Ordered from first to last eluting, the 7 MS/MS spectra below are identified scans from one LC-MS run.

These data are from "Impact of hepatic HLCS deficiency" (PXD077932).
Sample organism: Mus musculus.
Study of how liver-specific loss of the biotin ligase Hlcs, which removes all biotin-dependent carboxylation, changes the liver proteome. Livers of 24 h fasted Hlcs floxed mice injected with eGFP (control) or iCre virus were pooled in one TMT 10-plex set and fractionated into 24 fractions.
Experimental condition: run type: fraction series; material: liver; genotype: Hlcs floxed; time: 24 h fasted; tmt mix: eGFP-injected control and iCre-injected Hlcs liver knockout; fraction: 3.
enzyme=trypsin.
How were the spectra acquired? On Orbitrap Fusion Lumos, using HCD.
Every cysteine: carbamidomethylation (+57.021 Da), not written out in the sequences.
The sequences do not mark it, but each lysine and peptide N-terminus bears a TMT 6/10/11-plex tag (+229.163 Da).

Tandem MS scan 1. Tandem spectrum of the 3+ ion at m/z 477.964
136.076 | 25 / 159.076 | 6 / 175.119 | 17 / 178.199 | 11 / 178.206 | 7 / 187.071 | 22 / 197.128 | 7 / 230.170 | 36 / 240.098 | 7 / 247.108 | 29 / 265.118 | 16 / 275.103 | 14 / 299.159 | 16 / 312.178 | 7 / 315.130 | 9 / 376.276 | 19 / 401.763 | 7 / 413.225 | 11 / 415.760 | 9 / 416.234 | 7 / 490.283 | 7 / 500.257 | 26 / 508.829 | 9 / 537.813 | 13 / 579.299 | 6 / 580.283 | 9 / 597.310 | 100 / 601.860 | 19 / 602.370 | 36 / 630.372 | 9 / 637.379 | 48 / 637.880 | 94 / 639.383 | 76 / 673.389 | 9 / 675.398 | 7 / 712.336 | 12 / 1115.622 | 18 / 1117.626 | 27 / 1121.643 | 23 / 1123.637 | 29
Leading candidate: GEGKPEK - 90%
Mods: only the fixed ones | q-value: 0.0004
Fragment matches:
136.076 | 25 ? / 159.076 | 6 ? / 175.119 | 17 ? / 178.199 | 11 ? / 178.206 | 7 ? / 187.071 | 22 ? / 197.128 | 7 ? / 230.170 | 36 intact tag / 240.098 | 7 ? / 247.108 | 29 ? / 265.118 | 16 ? / 275.103 | 14 ? / 299.159 | 16 ? / 312.178 | 7 ? / 315.130 | 9 ? / 376.276 | 19 y1 / 401.763 | 7 ? / 413.225 | 11 ? / 415.760 | 9 b4(2+) / 416.234 | 7 b2 / 490.283 | 7 ? / 500.257 | 26 ? / 508.829 | 9 y5(2+) / 537.813 | 13 ? / 579.299 | 6 ? / 580.283 | 9 ? / 597.310 | 100 ? / 601.860 | 19 ? / 602.370 | 36 y3 / 630.372 | 9 ? / 637.379 | 48 ? / 637.880 | 94 ? / 639.383 | 76 ? / 673.389 | 9 ? / 675.398 | 7 ? / 712.336 | 12 ? / 1115.622 | 18 ? / 1117.626 | 27 ? / 1121.643 | 23 ? / 1123.637 | 29 ?

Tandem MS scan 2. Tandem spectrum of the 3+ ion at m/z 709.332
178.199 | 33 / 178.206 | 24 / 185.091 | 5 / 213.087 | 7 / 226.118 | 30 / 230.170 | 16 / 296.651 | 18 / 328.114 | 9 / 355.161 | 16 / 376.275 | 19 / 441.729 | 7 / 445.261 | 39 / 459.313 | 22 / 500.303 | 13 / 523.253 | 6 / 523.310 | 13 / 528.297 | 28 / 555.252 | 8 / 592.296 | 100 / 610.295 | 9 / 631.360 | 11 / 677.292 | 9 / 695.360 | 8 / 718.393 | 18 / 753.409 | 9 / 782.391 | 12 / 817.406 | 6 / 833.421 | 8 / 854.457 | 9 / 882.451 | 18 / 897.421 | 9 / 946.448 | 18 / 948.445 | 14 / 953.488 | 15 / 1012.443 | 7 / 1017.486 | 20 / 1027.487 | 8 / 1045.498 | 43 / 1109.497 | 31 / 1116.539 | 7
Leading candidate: SQM(+15.99)PQEAPDDSGDM(+15.99)K - 99%
Mods: oxidation on M3 and oxidation on M14 | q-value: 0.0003
Fragment matches:
178.199 | 33 ? / 178.206 | 24 ? / 185.091 | 5 PD-CO internal / 213.087 | 7 PD internal / 226.118 | 30 PQ internal / 230.170 | 16 intact tag / 296.651 | 18 ? / 328.114 | 9 PDD internal / 355.161 | 16 PQE internal / 376.275 | 19 y1 / 441.729 | 7 ? / 445.261 | 39 b2 / 459.313 | 22 y2-CH4SO / 500.303 | 13 ? / 523.253 | 6 y8-CH4SO(2+) / 523.310 | 13 y2 / 528.297 | 28 b3-CH4SO / 555.252 | 8 y8(2+) / 592.296 | 100 b3 / 610.295 | 9 ? / 631.360 | 11 y4-CH4SO / 677.292 | 9 ? / 695.360 | 8 y4 / 718.393 | 18 y5-CH4SO / 753.409 | 9 b5-CH4SO / 782.391 | 12 y5 / 817.406 | 6 b5 / 833.421 | 8 y6-CH4SO / 854.457 | 9 ? / 882.451 | 18 b6-CH4SO / 897.421 | 9 y6 / 946.448 | 18 b6 / 948.445 | 14 y7-CH4SO / 953.488 | 15 b7-CH4SO / 1012.443 | 7 y7 / 1017.486 | 20 b7 / 1027.487 | 8 ? / 1045.498 | 43 y8-CH4SO / 1109.497 | 31 y8 / 1116.539 | 7 y9-CH4SO

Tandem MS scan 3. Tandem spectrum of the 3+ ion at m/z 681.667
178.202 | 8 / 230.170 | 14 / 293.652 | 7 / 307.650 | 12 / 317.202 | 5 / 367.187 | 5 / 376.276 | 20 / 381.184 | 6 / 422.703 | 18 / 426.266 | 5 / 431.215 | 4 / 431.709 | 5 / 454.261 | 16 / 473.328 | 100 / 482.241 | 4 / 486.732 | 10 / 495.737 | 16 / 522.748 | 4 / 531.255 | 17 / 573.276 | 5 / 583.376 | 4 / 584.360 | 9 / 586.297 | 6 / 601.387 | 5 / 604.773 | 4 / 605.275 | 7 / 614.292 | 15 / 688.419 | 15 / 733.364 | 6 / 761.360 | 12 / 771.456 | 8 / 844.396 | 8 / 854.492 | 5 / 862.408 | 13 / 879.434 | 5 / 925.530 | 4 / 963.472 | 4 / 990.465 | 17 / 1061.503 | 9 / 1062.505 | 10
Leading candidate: SHCFTQAM(+15.99)M(+15.99)SQPK - 99%
Mods: oxidation on M8 and oxidation on M9 | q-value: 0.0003
Fragment matches:
178.202 | 8 ? / 230.170 | 14 intact tag / 293.652 | 7 ? / 307.650 | 12 b3(2+) / 317.202 | 5 b1 / 367.187 | 5 ? / 376.276 | 20 y1 / 381.184 | 6 b4(2+) / 422.703 | 18 b5-H2O(2+) / 426.266 | 5 a2 / 431.215 | 4 ? / 431.709 | 5 b5(2+) / 454.261 | 16 b2 / 473.328 | 100 y2 / 482.241 | 4 ? / 486.732 | 10 b6-H2O(2+) / 495.737 | 16 b6(2+) / 522.748 | 4 ? / 531.255 | 17 b7(2+) / 573.276 | 5 ? / 583.376 | 4 y3-H2O / 584.360 | 9 y3-NH3 / 586.297 | 6 a3 / 601.387 | 5 y3 / 604.773 | 4 b8(2+) / 605.275 | 7 ? / 614.292 | 15 b3 / 688.419 | 15 y4 / 733.364 | 6 a4 / 761.360 | 12 b4 / 771.456 | 8 y5-CH4SO / 844.396 | 8 b5-H2O / 854.492 | 5 ? / 862.408 | 13 b5 / 879.434 | 5 ? / 925.530 | 4 ? / 963.472 | 4 ? / 990.465 | 17 b6 / 1061.503 | 9 b7 / 1062.505 | 10 b7 isotope

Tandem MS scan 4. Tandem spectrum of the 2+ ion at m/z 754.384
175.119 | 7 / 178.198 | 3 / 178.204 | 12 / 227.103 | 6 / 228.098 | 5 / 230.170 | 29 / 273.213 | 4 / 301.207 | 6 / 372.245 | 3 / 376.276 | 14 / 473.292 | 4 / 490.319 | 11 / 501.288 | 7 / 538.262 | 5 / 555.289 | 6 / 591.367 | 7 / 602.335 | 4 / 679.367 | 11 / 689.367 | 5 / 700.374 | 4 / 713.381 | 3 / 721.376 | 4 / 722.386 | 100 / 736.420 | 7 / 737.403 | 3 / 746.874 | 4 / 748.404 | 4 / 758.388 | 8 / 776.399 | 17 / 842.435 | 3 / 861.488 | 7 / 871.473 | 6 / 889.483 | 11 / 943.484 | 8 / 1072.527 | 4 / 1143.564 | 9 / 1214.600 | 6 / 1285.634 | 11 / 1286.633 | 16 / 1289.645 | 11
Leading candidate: AAETSSIPAM(+15.99)ER - 99%
Mods: oxidation on M10 | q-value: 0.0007
Fragment matches:
175.119 | 7 y1 / 178.198 | 3 ? / 178.204 | 12 ? / 227.103 | 6 ? / 228.098 | 5 ? / 230.170 | 29 intact tag / 273.213 | 4 a1 / 301.207 | 6 b1 / 372.245 | 3 b2 / 376.276 | 14 ? / 473.292 | 4 a3 / 490.319 | 11 ? / 501.288 | 7 b3 / 538.262 | 5 ? / 555.289 | 6 y5-CH4SO / 591.367 | 7 ? / 602.335 | 4 b4 / 679.367 | 11 ? / 689.367 | 5 b5 / 700.374 | 4 ? / 713.381 | 3 ? / 721.376 | 4 ? / 722.386 | 100 precursor-CH4SO(2+) / 736.420 | 7 ? / 737.403 | 3 ? / 746.874 | 4 ? / 748.404 | 4 a6 / 758.388 | 8 b6-H2O / 776.399 | 17 b6 / 842.435 | 3 y8-CH4SO / 861.488 | 7 a7 / 871.473 | 6 b7-H2O / 889.483 | 11 b7 / 943.484 | 8 y9-CH4SO / 1072.527 | 4 y10-CH4SO / 1143.564 | 9 y11-CH4SO / 1214.600 | 6 ? / 1285.634 | 11 ? / 1286.633 | 16 ? / 1289.645 | 11 ?

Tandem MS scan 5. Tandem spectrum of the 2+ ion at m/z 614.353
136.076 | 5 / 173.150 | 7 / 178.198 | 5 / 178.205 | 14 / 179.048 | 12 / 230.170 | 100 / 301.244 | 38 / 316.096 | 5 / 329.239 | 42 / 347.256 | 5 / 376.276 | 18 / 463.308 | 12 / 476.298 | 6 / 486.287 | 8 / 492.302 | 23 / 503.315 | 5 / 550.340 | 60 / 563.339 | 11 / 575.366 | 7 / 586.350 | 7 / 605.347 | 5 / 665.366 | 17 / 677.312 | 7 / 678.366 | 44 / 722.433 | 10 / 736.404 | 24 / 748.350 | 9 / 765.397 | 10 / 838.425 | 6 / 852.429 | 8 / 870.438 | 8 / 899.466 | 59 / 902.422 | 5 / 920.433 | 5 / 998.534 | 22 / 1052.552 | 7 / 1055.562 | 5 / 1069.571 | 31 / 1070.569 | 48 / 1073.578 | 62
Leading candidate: VYADSSK - 99%
Mods: only the fixed ones | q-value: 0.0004
Fragment matches:
136.076 | 5 immonium Y / 173.150 | 7 ? / 178.198 | 5 ? / 178.205 | 14 ? / 179.048 | 12 ? / 230.170 | 100 intact tag / 301.244 | 38 a1 / 316.096 | 5 ? / 329.239 | 42 b1 / 347.256 | 5 ? / 376.276 | 18 y1 / 463.308 | 12 y2 / 476.298 | 6 ? / 486.287 | 8 ? / 492.302 | 23 b2 / 503.315 | 5 ? / 550.340 | 60 y3 / 563.339 | 11 b3 / 575.366 | 7 ? / 586.350 | 7 ? / 605.347 | 5 precursor-H2O(2+) / 665.366 | 17 y4 / 677.312 | 7 ? / 678.366 | 44 b4 / 722.433 | 10 ? / 736.404 | 24 y5 / 748.350 | 9 ? / 765.397 | 10 b5 / 838.425 | 6 ? / 852.429 | 8 b6 / 870.438 | 8 ? / 899.466 | 59 y6 / 902.422 | 5 ? / 920.433 | 5 ? / 998.534 | 22 ? / 1052.552 | 7 ? / 1055.562 | 5 ? / 1069.571 | 31 ? / 1070.569 | 48 ? / 1073.578 | 62 ?

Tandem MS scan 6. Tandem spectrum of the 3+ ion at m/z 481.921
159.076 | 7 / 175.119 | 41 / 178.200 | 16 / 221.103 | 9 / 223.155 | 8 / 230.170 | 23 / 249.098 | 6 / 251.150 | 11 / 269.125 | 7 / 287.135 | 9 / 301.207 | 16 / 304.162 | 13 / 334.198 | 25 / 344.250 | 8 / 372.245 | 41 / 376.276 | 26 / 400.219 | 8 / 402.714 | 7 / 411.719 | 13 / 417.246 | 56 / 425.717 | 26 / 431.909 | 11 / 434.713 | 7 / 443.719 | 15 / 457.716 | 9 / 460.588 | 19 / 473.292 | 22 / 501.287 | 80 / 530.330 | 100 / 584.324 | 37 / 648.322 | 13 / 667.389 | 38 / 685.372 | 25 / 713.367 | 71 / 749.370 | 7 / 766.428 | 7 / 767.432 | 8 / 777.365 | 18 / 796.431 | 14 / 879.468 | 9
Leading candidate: AAEM(+15.99)EHLLER - 99%
Mods: oxidation on M4 | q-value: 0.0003
Fragment matches:
159.076 | 7 ? / 175.119 | 41 y1 / 178.200 | 16 ? / 221.103 | 9 ? / 223.155 | 8 HL-CO internal / 230.170 | 23 intact tag / 249.098 | 6 ? / 251.150 | 11 HL internal / 269.125 | 7 ? / 287.135 | 9 y2-NH3 / 301.207 | 16 b1 / 304.162 | 13 y2 / 334.198 | 25 y5(2+) / 344.250 | 8 a2 / 372.245 | 41 b2 / 376.276 | 26 ? / 400.219 | 8 y3-NH3 / 402.714 | 7 ? / 411.719 | 13 ? / 417.246 | 56 y3 / 425.717 | 26 ? / 431.909 | 11 ? / 434.713 | 7 ? / 443.719 | 15 ? / 457.716 | 9 b6(2+) / 460.588 | 19 precursor-CH4SO(3+) / 473.292 | 22 a3 / 501.287 | 80 b3 / 530.330 | 100 y4 / 584.324 | 37 b4-CH4SO / 648.322 | 13 b4 / 667.389 | 38 y5 / 685.372 | 25 ? / 713.367 | 71 b5-CH4SO / 749.370 | 7 a5 / 766.428 | 7 ? / 767.432 | 8 ? / 777.365 | 18 b5 / 796.431 | 14 y6 / 879.468 | 9 y7-CH4SO

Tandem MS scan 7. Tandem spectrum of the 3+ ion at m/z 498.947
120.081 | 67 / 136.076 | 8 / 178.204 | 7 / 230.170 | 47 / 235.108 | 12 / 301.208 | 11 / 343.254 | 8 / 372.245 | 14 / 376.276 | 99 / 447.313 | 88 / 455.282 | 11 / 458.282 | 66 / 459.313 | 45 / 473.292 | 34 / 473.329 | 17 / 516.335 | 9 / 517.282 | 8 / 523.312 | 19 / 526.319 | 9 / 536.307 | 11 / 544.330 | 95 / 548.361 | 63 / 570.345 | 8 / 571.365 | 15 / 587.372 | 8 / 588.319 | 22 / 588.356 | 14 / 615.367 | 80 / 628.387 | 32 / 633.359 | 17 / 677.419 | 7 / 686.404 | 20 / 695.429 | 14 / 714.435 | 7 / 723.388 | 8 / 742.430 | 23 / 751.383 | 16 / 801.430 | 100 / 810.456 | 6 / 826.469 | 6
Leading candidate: LDIGNTEM(+15.99)K - 99%
Mods: oxidation on M8 | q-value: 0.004
Fragment matches:
120.081 | 67 ? / 136.076 | 8 ? / 178.204 | 7 ? / 230.170 | 47 intact tag / 235.108 | 12 ? / 301.208 | 11 ? / 343.254 | 8 b1 / 372.245 | 14 ? / 376.276 | 99 y1 / 447.313 | 88 ? / 455.282 | 11 ? / 458.282 | 66 b2 / 459.313 | 45 y2-CH4SO / 473.292 | 34 ? / 473.329 | 17 ? / 516.335 | 9 ? / 517.282 | 8 ? / 523.312 | 19 y2 / 526.319 | 9 ? / 536.307 | 11 ? / 544.330 | 95 ? / 548.361 | 63 ? / 570.345 | 8 ? / 571.365 | 15 b3 / 587.372 | 8 ? / 588.319 | 22 ? / 588.356 | 14 y3-CH4SO / 615.367 | 80 ? / 628.387 | 32 b4 / 633.359 | 17 ? / 677.419 | 7 ? / 686.404 | 20 ? / 695.429 | 14 ? / 714.435 | 7 a5 / 723.388 | 8 ? / 742.430 | 23 b5 / 751.383 | 16 ? / 801.430 | 100 ? / 810.456 | 6 ? / 826.469 | 6 ?
Further peaks fit a co-eluting peptide: AATAAADFTAK, 3+, precursor 499.29. Ions: b2 372.245, y2 447.313, b3 473.292, b4 544.330, y3 548.361, b5 615.367, b6 686.404, y4 695.429, b7 801.430, y5 810.456